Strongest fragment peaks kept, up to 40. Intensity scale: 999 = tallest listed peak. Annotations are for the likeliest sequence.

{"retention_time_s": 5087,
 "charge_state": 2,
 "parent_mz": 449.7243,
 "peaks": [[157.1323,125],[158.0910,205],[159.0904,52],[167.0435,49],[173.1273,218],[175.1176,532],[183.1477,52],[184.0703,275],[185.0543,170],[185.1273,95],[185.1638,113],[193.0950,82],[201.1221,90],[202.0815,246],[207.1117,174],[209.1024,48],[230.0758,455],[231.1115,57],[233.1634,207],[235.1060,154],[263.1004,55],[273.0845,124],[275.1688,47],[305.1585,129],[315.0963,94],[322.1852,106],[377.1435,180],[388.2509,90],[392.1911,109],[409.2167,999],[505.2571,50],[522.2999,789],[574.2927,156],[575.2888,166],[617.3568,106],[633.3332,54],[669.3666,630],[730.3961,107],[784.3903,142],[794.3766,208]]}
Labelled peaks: 158.0910 -> y1-NH3, 173.1273 -> internal IS-CO, 175.1176 -> y1, 201.1221 -> internal IS, 202.0815 -> a2, 207.1117 -> internal SF-CO, 230.0758 -> b2, 235.1060 -> internal SF, 263.1004 -> internal DF, 305.1585 -> y2-NH3, 322.1852 -> y2, 377.1435 -> b3, 392.1911 -> y3-NH3, 409.2167 -> y3, 522.2999 -> y4, 669.3666 -> y5, 784.3903 -> y6
Proposed peptide: NDFISFR [high, 99%]
Elemental formula: C41H59N11O12; Calculated mass: 897.4345 Da; Error: -0.5 ppm; Share of listed intensity explained: 67%; Cleavages seen: 6 of 6; Observed mass: 897.434 Da; Order taken from the database: none

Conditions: Digest: trypsin. Data were collected with HCD fragmentation on Q Exactive.